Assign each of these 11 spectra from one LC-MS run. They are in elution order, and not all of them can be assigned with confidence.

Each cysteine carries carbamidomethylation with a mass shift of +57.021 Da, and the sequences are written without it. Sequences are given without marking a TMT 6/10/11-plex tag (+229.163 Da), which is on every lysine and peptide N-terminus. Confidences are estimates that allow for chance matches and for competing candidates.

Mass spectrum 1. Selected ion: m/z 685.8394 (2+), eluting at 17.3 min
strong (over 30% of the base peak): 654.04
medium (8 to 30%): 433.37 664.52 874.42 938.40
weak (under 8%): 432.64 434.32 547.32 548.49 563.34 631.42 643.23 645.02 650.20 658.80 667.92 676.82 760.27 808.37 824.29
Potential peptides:
  AMDEM[Oxidation]N[Deamidated]GK: 90%
  AM[Oxidation]DEMN[Deamidated]GK: 10%
Protein match: Heterogeneous nuclear ribonucleoprotein R (HNRNPR, O43390)
Peaks accounted for under the best match: 433.37 is y2 | 434.32 is y2 iso1 | 547.32 is b3 | 676.82 is prec-18^2+ | 824.29 is y5 | 938.40 is b6

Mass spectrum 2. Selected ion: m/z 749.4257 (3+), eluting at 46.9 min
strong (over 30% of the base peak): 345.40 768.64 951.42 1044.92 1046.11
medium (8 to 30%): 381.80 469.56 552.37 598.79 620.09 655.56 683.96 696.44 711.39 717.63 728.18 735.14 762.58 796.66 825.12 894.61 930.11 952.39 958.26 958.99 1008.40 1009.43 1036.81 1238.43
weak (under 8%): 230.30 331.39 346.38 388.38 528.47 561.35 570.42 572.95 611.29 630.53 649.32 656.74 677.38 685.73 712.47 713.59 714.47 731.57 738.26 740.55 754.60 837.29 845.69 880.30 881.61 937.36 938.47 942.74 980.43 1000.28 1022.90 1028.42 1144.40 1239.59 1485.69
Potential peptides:
  TGPIGPQGAP[Oxidation]GKPGPDGLR: 75%
  another sequence or form: 25%
Peaks accounted for: 331.39 is b1 | 345.40 is y3 | 388.38 is b2 | 469.56 is b8^2+ | 552.37 is b10-18^2+ | 561.35 is b10^2+ | 570.42 is a4 | 620.09 is y10^2+ | 655.56 is b5 or y11^2+ | 683.96 is y12^2+ | 711.39 is y7 | 712.47 is y7 iso1 | 768.64 is b12^2+ | 796.66 is y14^2+ | 825.12 is y15^2+ | 845.69 is b14^2+ | 881.61 is y16^2+ | 930.11 is y17^2+ | 942.74 is b16-18^2+ | 951.42 is b16^2+ | 958.99 is y18^2+ | 980.43 is b17^2+ | 1008.40 is b9 | 1009.43 is b9 iso1 | 1036.81 is b18^2+

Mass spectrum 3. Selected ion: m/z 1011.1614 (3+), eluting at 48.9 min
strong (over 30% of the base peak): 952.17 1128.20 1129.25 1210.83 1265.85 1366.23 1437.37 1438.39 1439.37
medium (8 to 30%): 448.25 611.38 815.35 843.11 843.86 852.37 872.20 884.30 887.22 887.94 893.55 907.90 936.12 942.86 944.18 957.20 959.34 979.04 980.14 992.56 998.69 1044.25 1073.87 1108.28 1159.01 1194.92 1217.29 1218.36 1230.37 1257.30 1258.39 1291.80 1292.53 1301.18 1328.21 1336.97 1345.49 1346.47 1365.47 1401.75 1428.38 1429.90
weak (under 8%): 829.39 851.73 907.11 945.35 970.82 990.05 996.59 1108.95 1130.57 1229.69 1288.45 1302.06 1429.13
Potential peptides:
  AFYGSEEDEAKGAGSEETAAAAAPSR at M+1: 99%
Protein match: AP-3 complex subunit beta-2 (AP3B2, Q13367)
Peaks accounted for: 815.35 is y9 | 851.73 is y16^2+ | 884.30 is b6 | 887.22 is y17^2+ | 907.11 is b13^2+ | 936.12 is b14^2+ | 942.86 is y18-18^2+ | 944.18 is y10 | 945.35 is y10 iso1 | 952.17 is y18^2+ | 1044.25 is b16^2+ | 1073.87 is y20^2+ | 1108.28 is b17^2+ | 1128.20 is b8 | 1129.25 is b8 iso1 | 1159.01 is b18^2+ | 1194.92 is b19^2+ | 1210.83 is y23^2+ | 1217.29 is y13 | 1218.36 is y13 iso1 | 1230.37 is b20^2+ | 1257.30 is b9 | 1258.39 is b9 iso1 | 1265.85 is b21^2+ | 1288.45 is y14 | 1291.80 is y24^2+ or b22-18^2+ | 1301.18 is b22^2+ | 1328.21 is b10 | 1336.97 is b23^2+ | 1345.49 is y15 | 1346.47 is y15 iso1 | 1365.47 is y25^2+ | 1428.38 is b25^2+

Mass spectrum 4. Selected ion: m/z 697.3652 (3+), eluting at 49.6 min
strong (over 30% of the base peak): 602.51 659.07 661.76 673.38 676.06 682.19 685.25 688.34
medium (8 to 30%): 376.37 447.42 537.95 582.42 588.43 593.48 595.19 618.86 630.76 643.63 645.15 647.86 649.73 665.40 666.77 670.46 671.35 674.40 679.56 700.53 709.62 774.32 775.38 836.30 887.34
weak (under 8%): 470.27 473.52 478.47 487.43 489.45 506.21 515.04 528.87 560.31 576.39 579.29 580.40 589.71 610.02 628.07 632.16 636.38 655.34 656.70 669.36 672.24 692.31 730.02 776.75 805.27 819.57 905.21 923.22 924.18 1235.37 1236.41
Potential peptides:
  FEAN[Deamidated]GSHTEITPEAK: 95%
Protein match: Ankyrin-3 (ANK3, Q12955)
Peaks accounted for: 376.37 is y1 | 447.42 is y2 | 487.43 is b7^2+ | 506.21 is b2 | 537.95 is b8^2+ | 576.39 is y3 | 593.48 is b9-18^2+ | 602.51 is b9^2+ | 618.86 is y9-18^2+ | 628.07 is y9^2+ | 649.73 is b10-18^2+ | 655.34 is y4-18 | 659.07 is b10^2+ | 673.38 is y4 | 674.40 is y4 iso1 | 692.31 is b4 | 709.62 is b11^2+ | 774.32 is y5 | 775.38 is y5 iso1 | 836.30 is b6 | 887.34 is y6

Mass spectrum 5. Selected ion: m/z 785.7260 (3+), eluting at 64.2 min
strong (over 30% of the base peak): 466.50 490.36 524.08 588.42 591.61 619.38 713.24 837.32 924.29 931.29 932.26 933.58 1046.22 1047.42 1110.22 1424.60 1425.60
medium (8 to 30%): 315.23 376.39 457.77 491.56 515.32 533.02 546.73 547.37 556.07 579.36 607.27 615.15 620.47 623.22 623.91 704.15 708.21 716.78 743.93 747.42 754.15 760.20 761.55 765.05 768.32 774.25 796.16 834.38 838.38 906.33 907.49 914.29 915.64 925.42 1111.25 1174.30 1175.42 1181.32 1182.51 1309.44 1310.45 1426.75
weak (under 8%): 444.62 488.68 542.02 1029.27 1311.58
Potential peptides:
  DVYTESWAQDPSQENK: 99%
Protein match: Bile salt-activated lipase (CEL, P19835)
Peaks accounted for: 490.36 is y2 | 591.61 is b8^2+ | 607.27 is b3 | 619.38 is y3 | 620.47 is y3 iso1 | 623.22 is y9^2+ | 708.21 is b4 | 713.24 is b10^2+ | 716.78 is y10^2+ | 747.42 is y4 | 760.20 is y11^2+ | 761.55 is b11^2+ | 834.38 is y5 | 837.32 is b5 | 838.38 is b5 iso1 | 906.33 is b6-18 | 907.49 is b6-18 iso1 | 914.29 is y6-17 | 924.29 is b6 | 925.42 is b6 iso1 | 931.29 is y6 | 932.26 is y6 iso1 | 933.58 is b14^2+ | 1029.27 is y7-17 | 1046.22 is y7 | 1110.22 is b7 | 1111.25 is b7 iso1 | 1174.30 is y8 | 1175.42 is y8 iso1 | 1181.32 is b8 | 1309.44 is b9 | 1310.45 is b9 iso1 | 1424.60 is b10 | 1425.60 is b10 iso1

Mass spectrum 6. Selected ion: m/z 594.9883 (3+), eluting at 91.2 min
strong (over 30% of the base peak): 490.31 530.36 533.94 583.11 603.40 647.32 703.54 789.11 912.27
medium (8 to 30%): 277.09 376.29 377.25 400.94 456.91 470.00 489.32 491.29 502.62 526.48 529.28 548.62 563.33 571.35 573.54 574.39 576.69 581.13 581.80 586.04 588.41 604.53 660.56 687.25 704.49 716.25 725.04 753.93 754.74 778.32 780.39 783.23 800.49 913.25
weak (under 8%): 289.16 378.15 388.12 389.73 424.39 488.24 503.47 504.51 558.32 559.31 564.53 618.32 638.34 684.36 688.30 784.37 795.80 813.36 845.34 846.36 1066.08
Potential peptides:
  AFDSQCQILLTTR at M+1: 90%
Protein match: Apoptotic protease-activating factor 1 (APAF1, O14727)
Peaks accounted for: 377.25 is y3 | 378.15 is y3 iso1 | 470.00 is b6^2+ | 490.31 is y4 | 491.29 is y4 iso1 | 533.94 is b7^2+ | 563.33 is b3 | 603.40 is y5 | 647.32 is b9^2+ | 703.54 is b10^2+ | 753.93 is b11^2+ | 778.32 is b5

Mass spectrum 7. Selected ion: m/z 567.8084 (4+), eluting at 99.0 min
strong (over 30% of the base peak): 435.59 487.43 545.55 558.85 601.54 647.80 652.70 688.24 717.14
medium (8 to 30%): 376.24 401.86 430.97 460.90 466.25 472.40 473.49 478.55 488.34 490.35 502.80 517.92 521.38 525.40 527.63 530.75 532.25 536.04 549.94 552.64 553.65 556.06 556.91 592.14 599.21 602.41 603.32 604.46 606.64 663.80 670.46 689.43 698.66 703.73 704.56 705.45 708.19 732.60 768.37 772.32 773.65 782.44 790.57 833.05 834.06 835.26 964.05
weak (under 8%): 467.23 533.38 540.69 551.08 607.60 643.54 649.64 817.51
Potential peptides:
  LEESFETLKEHYQR at M+1: 99%
Protein match: Transmembrane and coiled-coil domains protein 1 (TMCC1, O94876)
Peaks accounted for: 435.59 is y8^3+ | 466.25 is y3 | 467.23 is y3 iso1 | 472.40 is b2 | 545.55 is y6^2+ | 601.54 is b3 or b11^3+ | 643.54 is y8-18^2+ | 652.70 is y8^2+ | 688.24 is b4 | 689.43 is b4 iso1 | 717.14 is y9^2+ | 768.37 is b9^2+ | 790.57 is y10^2+ | 817.51 is b5-18 | 833.05 is b10^2+

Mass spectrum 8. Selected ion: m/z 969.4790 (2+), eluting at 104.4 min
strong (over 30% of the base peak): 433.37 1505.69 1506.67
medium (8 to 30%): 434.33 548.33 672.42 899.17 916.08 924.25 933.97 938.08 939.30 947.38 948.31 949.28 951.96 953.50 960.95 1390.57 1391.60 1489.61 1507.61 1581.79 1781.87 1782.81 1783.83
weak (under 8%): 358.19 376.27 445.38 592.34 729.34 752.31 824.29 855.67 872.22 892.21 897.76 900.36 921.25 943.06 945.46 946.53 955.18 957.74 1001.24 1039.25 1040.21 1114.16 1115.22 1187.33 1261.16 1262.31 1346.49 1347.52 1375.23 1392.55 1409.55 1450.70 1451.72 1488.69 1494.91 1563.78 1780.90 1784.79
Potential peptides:
  QSFCFTNFEN[Deamidated]GK: 99%
Protein match: Fibrillin-2 (FBN2, P35556)
Peaks accounted for: 376.27 is y1 | 433.37 is y2 | 434.33 is y2 iso1 | 445.38 is b2 | 548.33 is y3 | 592.34 is b3 | 752.31 is b4 | 824.29 is y5 | 899.17 is b5 | 900.36 is b5 iso1 | 1346.49 is y9 | 1390.57 is b9 | 1488.69 is b10-17 | 1505.69 is b10 | 1563.78 is y11-17

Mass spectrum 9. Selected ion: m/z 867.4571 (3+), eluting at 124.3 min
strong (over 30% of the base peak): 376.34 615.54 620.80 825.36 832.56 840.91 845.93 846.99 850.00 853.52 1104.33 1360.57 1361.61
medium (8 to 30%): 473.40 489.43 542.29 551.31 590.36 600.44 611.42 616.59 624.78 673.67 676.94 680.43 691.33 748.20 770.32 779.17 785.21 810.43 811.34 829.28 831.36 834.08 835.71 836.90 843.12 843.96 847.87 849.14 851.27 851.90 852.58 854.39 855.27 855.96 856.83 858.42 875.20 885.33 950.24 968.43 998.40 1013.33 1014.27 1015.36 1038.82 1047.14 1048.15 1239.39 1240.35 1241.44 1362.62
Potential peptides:
  QIEGLDQSM[Oxidation]LPQYCTTIK at M+1: 98%
Protein match: Kinase D-interacting substrate of 220 kDa (KIDINS220, Q9ULH0)
Peaks accounted for: 376.34 is y1 | 489.43 is y2 | 590.36 is y3 | 600.44 is b3 | 615.54 is b9-18^2+ | 676.94 is y9^2+ | 691.33 is y4 | 770.32 is b5 | 851.27 is y5 | 875.20 is b13^2+ | 885.33 is b6 | 1013.33 is b7 | 1014.27 is y6 | 1015.36 is y6 iso1 | 1239.39 is y8 | 1360.57 is b10

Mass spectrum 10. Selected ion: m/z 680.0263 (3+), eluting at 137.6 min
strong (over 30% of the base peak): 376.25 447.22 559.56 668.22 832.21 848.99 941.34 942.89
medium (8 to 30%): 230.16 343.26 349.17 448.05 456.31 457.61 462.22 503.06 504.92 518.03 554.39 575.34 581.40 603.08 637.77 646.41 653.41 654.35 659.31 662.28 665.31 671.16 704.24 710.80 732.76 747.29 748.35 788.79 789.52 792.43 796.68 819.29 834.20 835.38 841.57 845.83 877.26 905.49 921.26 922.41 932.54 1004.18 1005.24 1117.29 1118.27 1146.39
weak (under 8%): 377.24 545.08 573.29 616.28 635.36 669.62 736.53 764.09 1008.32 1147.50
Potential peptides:
  TTLADCLISSN[Deamidated]GIISSR: 85%
  another sequence or form: 15%
Protein match: Elongation factor-like GTPase 1 (EFL1, Q7Z2Z2)
Peaks accounted for: 349.17 is y3 | 462.22 is y4 | 518.03 is y10^2+ | 545.08 is b3 | 559.56 is b8^2+ | 575.34 is y5 | 603.08 is b9^2+ | 616.28 is b4 | 646.41 is b10^2+ | 654.35 is y12^2+ | 747.29 is y7 or y14^2+ | 788.79 is b13^2+ | 834.20 is y8 | 835.38 is y8 iso1 | 921.26 is y9 | 922.41 is y9 iso1 | 932.54 is b16^2+

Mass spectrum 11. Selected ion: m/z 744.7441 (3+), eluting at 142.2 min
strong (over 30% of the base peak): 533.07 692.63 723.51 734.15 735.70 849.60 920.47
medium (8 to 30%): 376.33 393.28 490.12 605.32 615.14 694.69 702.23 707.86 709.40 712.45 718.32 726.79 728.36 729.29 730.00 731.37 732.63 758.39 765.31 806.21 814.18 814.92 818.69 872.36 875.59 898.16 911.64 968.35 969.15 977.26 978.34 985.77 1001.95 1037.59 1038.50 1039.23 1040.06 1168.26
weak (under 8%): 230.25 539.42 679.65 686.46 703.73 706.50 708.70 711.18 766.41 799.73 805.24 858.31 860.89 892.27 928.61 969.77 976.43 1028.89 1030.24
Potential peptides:
  YPDEN[Deamidated]GFDAFLKK: 98%
Protein match: Nardilysin (NRDC, O43847)
Peaks accounted for: 376.33 is y1 | 393.28 is b1 | 490.12 is b2 | 533.07 is y5^2+ | 605.32 is b3 | 692.63 is y8^2+ | 734.15 is b4 | 814.92 is y10^2+ | 849.60 is b5 | 872.36 is y11^2+ | 911.64 is y12-18^2+ | 920.47 is y12^2+

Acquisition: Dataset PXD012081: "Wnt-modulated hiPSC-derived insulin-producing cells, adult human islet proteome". Sample: Homo sapiens. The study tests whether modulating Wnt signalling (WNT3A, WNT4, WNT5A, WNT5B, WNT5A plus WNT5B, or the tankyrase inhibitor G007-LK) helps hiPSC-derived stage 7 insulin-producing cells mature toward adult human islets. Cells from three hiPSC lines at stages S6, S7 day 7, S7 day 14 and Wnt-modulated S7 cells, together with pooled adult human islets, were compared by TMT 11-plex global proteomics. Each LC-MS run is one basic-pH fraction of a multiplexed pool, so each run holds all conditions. Experimental condition: run type: fraction series; material: hiPSC-derived pancreatic endocrine cells and adult pancreatic islets (mixed in TMT pool); extract: basic pH reversed-phase peptide fraction. Proteolysis: trypsin. Acquired on Orbitrap Fusion with CID. The fragment scans are low resolution (about ±0.5 m/z).